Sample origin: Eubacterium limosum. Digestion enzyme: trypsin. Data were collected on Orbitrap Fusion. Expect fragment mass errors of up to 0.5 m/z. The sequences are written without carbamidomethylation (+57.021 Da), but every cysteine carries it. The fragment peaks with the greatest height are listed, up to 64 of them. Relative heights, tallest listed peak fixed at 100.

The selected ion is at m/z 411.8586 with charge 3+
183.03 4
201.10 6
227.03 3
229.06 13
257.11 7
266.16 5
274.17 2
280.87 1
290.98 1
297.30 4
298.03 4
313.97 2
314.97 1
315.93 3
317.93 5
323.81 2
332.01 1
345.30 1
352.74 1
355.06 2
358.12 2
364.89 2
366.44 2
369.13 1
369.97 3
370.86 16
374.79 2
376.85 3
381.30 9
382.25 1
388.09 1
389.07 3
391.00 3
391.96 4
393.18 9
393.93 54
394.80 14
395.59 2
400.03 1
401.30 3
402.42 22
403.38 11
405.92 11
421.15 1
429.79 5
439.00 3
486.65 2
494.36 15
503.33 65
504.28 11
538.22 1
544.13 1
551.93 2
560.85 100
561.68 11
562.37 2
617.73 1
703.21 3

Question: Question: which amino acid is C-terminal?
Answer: R, arginine.

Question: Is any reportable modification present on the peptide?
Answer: No.

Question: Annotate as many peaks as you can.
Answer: y9 2+ 560.85; y8 2+ 503.33; y3 402.42; y8-H2O 2+ 494.36; b2 229.06; precursor-H2O 3+ 405.92; y6 2+ 381.30; a2 201.10; y4 2+ 266.16; b6 703.21; y7 2+ 439.00

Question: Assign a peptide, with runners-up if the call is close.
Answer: IDEDDDEKVR, probability 99%